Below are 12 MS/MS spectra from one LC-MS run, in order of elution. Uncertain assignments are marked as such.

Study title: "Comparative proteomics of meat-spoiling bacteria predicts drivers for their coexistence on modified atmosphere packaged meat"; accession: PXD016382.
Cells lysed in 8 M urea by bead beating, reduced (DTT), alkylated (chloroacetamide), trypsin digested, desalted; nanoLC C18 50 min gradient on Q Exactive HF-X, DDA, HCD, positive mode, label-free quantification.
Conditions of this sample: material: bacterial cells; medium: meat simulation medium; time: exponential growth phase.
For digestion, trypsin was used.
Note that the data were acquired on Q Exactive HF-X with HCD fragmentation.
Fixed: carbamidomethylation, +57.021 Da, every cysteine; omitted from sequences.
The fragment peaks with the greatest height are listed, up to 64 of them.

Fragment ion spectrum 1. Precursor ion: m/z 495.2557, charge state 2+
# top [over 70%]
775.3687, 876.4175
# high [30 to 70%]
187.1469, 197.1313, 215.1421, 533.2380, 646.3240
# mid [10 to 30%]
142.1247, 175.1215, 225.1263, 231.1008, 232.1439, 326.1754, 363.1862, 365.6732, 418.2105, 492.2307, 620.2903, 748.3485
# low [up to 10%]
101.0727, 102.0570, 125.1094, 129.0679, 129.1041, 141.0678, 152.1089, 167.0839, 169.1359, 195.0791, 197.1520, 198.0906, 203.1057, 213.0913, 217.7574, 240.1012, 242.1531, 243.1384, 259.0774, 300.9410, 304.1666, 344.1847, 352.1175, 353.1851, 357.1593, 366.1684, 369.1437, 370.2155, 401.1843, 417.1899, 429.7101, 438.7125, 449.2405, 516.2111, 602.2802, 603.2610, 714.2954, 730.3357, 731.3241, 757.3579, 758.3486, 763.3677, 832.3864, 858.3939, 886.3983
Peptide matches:
#1 ITEIDNER, 98%
Monoisotopic mass: 988.4825 Da; Explained intensity: 69%; Stretches of unproven order: none
Assigned peaks:
175.1215  y1
304.1666  y2
418.2105  y3
533.2380  y4
646.3240  y5
775.3687  y6
876.4175  y7
438.7125  y7++
215.1421  b2
344.1847  b3
401.1843  y3-NH3
516.2111  y4-NH3
757.3579  y6-H2O
758.3486  y6-NH3
429.7101  y7-H2O++
197.1313  b2-H2O
326.1754  b3-H2O
187.1469  a2
203.1057  internal-TE-CO
213.0913  internal-TE-H2O
231.1008  internal-TE
102.0570  immonium E
Another precursor seems to contribute: ELQQEMGR (2+), giving y2 232.1439, b2 243.1384, y3 363.1862, y4 492.2307, y5 620.2903, y6 748.3485

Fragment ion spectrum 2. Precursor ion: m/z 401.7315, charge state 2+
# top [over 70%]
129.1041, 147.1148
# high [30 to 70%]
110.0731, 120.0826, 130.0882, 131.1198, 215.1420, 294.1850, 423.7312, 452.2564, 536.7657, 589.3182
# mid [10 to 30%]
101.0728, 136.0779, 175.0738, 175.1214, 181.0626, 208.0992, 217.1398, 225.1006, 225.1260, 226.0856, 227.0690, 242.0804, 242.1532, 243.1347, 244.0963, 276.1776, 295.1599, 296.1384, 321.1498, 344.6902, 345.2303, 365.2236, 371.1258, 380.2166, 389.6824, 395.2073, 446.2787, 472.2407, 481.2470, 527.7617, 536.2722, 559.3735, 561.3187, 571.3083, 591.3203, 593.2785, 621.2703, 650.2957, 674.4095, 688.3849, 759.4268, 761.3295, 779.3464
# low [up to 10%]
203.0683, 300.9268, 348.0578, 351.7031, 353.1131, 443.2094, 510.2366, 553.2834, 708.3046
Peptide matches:
#1 ENLTGLR, 50%
Assigned peaks:
175.1214  y1
345.2303  y3
446.2787  y4
244.0963  b2
226.0856  b2-H2O
227.0690  b2-NH3

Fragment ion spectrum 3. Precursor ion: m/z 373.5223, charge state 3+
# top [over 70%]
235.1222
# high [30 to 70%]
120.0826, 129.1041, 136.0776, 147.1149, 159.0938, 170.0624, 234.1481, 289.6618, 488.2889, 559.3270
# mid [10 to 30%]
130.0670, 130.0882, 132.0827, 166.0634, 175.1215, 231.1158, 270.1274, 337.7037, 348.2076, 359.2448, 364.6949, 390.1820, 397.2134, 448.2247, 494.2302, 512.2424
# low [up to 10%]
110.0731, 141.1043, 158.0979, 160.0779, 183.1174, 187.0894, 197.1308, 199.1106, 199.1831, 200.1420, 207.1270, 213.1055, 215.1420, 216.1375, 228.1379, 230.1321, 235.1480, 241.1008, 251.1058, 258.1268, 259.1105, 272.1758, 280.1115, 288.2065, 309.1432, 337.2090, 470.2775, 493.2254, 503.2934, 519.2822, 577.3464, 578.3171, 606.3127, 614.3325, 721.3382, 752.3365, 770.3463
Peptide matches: unknown

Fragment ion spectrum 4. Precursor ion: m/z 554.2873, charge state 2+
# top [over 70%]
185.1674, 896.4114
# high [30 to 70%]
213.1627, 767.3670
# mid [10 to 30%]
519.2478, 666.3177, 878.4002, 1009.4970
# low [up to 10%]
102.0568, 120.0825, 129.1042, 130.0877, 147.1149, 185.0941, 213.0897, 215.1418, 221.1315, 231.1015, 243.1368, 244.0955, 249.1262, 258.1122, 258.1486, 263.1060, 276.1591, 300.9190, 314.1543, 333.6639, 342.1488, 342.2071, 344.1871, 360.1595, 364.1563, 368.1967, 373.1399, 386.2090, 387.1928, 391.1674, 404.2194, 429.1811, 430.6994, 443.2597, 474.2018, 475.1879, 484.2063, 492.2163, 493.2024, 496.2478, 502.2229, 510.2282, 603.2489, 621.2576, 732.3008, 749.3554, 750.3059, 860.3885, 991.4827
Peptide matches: unknown

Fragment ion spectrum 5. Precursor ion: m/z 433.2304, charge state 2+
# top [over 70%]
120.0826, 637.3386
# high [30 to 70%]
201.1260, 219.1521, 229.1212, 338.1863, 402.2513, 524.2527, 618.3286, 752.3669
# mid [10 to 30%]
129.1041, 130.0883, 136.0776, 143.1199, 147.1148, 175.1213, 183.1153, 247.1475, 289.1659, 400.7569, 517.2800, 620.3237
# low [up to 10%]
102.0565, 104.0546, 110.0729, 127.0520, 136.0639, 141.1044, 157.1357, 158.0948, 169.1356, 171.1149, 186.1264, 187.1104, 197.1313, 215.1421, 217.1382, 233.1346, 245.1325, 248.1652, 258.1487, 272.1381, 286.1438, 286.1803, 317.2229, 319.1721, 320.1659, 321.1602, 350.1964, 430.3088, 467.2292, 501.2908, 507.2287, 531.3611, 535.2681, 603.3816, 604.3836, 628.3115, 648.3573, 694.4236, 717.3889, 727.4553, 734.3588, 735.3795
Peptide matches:
#1 LDLGEYR, 95%
Monoisotopic mass: 864.4341 Da; Explained intensity: 40%; Stretches of unproven order: none
Assigned peaks:
175.1213  y1
338.1863  y2
467.2292  y3
524.2527  y4
637.3386  y5
319.1721  y5++
752.3669  y6
229.1212  b2
158.0948  y1-NH3
321.1602  y2-NH3
507.2287  y4-NH3
734.3588  y6-H2O
201.1260  a2
286.1438  internal-DLG
102.0565  immonium E
136.0776  immonium Y

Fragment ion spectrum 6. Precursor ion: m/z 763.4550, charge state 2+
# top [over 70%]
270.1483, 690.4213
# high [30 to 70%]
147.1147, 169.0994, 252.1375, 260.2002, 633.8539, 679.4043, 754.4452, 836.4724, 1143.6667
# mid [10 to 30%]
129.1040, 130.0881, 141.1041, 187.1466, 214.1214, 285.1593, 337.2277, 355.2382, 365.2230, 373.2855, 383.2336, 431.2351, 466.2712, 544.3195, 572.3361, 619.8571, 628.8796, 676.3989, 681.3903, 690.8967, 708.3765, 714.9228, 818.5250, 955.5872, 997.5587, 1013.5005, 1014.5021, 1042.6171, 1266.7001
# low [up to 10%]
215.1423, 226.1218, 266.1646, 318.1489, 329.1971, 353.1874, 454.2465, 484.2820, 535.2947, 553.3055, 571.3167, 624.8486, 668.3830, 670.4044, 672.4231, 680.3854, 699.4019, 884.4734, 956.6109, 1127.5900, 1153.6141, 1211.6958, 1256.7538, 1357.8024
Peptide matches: not identified

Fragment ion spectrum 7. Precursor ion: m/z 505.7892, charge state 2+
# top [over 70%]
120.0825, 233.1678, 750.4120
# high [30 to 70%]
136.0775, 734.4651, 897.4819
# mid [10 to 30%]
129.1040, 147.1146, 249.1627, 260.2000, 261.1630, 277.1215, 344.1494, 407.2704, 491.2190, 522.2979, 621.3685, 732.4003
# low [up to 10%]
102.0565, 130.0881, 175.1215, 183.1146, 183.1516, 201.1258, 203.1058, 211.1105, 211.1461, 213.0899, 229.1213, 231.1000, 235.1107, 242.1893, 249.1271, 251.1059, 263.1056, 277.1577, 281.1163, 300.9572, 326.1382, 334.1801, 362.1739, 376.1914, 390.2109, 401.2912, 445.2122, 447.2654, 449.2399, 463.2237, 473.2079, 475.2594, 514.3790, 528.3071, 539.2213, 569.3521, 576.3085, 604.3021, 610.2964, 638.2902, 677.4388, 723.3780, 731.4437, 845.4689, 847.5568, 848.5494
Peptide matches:
#1 LFEVDFIK, 98%
Monoisotopic mass: 1009.5484 Da; Explained intensity: 74%; Stretches of unproven order: none
Assigned peaks:
147.1146  y1
260.2000  y2
407.2704  y3
522.2979  y4
621.3685  y5
750.4120  y6
897.4819  y7
449.2399  y7++
261.1630  b2
390.2109  b3
604.3021  b5
129.1040  y1-H2O
130.0881  y1-NH3
242.1893  y2-H2O
732.4003  y6-H2O
233.1678  a2
576.3085  a5
201.1258  internal-EV-CO
211.1105  internal-EV-H2O
229.1213  internal-EV
235.1107  internal-DF-CO
249.1271  internal-FE-CO
263.1056  internal-DF
277.1215  internal-FE
326.1382  internal-EVD-H2O
344.1494  internal-EVD
362.1739  internal-VDF
376.1914  internal-FEV
475.2594  internal-VDFI
491.2190  internal-FEVD
102.0565  immonium E
120.0825  immonium F

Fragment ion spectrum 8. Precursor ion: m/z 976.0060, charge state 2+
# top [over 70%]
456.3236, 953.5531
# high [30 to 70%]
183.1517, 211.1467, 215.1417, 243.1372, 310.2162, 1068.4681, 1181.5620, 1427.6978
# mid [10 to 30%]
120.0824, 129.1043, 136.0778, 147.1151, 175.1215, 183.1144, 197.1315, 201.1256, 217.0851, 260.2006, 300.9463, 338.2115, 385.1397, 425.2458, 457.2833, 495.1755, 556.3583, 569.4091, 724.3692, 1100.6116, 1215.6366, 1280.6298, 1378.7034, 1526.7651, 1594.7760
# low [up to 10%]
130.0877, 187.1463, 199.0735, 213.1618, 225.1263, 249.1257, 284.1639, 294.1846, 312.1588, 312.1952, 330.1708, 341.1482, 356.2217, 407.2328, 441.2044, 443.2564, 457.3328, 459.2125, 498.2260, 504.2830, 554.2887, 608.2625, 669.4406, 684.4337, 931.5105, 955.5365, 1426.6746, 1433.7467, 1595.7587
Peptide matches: no confident match

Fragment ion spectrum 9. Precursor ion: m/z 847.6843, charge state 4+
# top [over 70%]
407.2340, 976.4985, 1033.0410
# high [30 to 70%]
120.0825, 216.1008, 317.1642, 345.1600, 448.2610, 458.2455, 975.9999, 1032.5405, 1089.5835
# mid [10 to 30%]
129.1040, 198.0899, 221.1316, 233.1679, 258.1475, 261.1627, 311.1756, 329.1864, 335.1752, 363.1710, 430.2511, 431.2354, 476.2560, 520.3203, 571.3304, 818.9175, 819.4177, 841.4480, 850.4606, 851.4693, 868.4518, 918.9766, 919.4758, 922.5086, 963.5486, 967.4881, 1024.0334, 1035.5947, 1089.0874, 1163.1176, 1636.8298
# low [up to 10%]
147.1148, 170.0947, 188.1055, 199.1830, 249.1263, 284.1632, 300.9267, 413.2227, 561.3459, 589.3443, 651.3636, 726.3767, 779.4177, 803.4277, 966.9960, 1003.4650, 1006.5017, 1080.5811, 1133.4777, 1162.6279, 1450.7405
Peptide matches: no reliable match

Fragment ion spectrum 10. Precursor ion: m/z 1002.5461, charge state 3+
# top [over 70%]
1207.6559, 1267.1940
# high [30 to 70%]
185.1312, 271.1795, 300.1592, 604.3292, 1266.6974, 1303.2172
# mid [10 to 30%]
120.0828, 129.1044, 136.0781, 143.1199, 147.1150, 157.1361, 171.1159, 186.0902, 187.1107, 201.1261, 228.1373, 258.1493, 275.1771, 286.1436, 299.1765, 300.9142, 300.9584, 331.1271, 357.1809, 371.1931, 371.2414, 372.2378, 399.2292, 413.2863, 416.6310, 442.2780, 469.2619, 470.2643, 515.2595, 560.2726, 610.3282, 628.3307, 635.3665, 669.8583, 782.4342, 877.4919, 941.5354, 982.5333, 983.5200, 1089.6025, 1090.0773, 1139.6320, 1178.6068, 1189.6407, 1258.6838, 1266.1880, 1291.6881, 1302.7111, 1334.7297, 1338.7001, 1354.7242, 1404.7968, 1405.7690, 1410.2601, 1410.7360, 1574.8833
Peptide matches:
#1 GAGITDITVLVVAADDGVMPQTVEAINHAK, 90%
Monoisotopic mass: 3004.5539 Da; Explained intensity: 35%; Stretches of unproven order: G1-G3, T5-D6, T8-L10, V11-V18, P20-Q21, T22-V23, E24-I26, N27-A29
Assigned peaks:
147.1150  y1
469.2619  y4
782.4342  y7
982.5333  y9
1207.6559  y11
604.3292  y11++
1338.7001  y12
669.8583  y12++
1189.6407  y23++
1410.7360  y27++
186.0902  b3
299.1765  b4
515.2595  b6
628.3307  b7
941.5354  b10
129.1044  y1-H2O
201.1261  y2-NH3
610.3282  b7-H2O
271.1795  a4
300.1592  internal-VEA
357.1809  internal-VAAD

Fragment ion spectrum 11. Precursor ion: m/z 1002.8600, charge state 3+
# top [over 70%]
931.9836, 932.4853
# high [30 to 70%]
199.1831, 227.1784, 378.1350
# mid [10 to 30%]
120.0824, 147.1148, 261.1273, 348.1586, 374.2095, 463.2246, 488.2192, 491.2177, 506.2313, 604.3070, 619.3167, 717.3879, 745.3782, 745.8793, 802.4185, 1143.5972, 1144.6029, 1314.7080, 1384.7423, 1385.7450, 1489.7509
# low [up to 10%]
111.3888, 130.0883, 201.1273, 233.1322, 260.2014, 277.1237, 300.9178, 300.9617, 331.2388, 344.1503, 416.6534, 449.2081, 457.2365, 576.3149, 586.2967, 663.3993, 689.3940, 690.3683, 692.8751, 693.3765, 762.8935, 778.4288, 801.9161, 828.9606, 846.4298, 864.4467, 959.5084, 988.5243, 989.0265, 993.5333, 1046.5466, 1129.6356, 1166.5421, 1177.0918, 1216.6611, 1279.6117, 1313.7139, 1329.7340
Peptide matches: none found

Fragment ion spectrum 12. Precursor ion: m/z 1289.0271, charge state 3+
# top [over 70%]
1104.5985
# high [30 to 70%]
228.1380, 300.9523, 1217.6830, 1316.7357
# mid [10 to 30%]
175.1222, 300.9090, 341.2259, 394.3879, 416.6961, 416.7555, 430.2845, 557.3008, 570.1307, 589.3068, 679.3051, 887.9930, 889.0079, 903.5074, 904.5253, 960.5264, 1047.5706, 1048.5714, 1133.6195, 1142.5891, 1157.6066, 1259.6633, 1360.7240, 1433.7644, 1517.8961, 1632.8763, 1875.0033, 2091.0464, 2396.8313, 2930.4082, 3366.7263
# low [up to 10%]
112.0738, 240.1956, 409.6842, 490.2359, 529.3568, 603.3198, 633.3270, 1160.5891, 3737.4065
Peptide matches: unknown